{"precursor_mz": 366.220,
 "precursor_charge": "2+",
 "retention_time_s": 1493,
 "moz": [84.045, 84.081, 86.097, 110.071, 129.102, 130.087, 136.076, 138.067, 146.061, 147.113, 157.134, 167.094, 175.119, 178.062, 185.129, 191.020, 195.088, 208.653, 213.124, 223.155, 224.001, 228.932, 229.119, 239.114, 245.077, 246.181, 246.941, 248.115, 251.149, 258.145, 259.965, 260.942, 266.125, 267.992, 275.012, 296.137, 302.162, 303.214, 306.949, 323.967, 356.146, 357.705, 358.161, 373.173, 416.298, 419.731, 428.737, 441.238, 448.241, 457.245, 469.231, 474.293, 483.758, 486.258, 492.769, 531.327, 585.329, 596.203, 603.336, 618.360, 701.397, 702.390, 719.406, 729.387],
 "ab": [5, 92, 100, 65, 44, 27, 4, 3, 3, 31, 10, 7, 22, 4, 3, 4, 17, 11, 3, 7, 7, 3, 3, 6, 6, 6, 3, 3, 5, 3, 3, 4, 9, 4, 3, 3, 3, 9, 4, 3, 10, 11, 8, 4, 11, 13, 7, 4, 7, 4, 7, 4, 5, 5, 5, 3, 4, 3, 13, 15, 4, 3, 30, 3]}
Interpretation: SIGDVLK 40%
Precursor neutral mass: 730.425 Da
Fragment ions:
84.081,immonium K-NH3
86.097,immonium L/I
129.102,y1-H2O
130.087,y1-NH3
147.113,y1
258.145,b3
357.705,prec-NH3++
373.173,b4
474.293,y4
585.329,b6

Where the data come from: The material is from Bombyx mori. Recorded for this sample: material: whole animal; time: egg, freshly laid (white); stage: egg. The protease here was trypsin. Fragmentation: HCD; instrument: Orbitrap Exploris 480.